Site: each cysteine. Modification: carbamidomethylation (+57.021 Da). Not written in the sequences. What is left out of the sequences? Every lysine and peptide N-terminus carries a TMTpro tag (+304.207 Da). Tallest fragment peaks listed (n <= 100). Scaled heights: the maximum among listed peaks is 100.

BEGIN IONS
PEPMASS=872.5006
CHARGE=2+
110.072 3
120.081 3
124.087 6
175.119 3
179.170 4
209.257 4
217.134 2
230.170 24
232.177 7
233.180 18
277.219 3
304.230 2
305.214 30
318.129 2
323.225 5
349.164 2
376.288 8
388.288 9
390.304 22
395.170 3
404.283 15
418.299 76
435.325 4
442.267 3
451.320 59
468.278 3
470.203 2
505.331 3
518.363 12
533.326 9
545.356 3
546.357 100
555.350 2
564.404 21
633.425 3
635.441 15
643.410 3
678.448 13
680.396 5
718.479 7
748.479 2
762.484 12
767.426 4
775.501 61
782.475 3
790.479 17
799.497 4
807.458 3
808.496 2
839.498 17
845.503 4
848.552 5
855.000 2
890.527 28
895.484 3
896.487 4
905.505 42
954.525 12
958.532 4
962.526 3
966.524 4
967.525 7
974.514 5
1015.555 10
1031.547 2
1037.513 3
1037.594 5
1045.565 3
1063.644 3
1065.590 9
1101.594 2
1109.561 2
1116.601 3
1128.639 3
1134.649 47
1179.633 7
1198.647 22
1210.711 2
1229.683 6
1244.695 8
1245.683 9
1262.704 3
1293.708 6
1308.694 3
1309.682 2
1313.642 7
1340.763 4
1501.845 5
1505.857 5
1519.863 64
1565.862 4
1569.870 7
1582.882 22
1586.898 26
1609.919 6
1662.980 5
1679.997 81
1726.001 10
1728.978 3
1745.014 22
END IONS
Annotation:
451.320  y1+
564.404  y2+
635.441  y3+
782.475  y4+
839.498  y5+
954.525  y6+
1101.594  y7+
1198.647  y8+
418.299  b1+
546.357  b2+
643.410  b3+
790.479  b4+
905.505  b5+
962.526  b6+
1109.561  b7+
718.479  y4-CH4SO+
775.501  y5-CH4SO+
890.527  y6-CH4SO+
1037.594  y7-CH4SO+
1134.649  y8-CH4SO+
1262.704  y9-CH4SO+
1309.682  y9-NH3+
1045.565  b7-CH4SO+
1116.601  b8-CH4SO+
1229.683  b9-CH4SO+
390.304  a1+
518.363  a2+
762.484  a4+
120.081  immonium F
305.214  cleaved tag
Best match: LQPFN[Deamidated]GM[Oxidation]ALK
Probability correct: 99%
Modified residues: deamidation on N5 and oxidation on M7 | Elemental formula: C67[13C]14H132N14[15N]4O21S | Mass error: -1.1 ppm | Intensity explained: 53% | Cleavages seen: 9 of 9 | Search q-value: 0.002 | Species: Python bivittatus

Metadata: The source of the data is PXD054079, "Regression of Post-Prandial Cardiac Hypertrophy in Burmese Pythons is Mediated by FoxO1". Source organism: Python bivittatus. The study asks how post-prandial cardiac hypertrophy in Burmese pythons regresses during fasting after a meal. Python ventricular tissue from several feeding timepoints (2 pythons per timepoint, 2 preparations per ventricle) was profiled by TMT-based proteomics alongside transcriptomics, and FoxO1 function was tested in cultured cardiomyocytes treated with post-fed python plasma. Digestion protease: trypsin. Mass spectrometer: Q Exactive HF-X. Charge deconvolution was applied to those fragments whose charge was readable.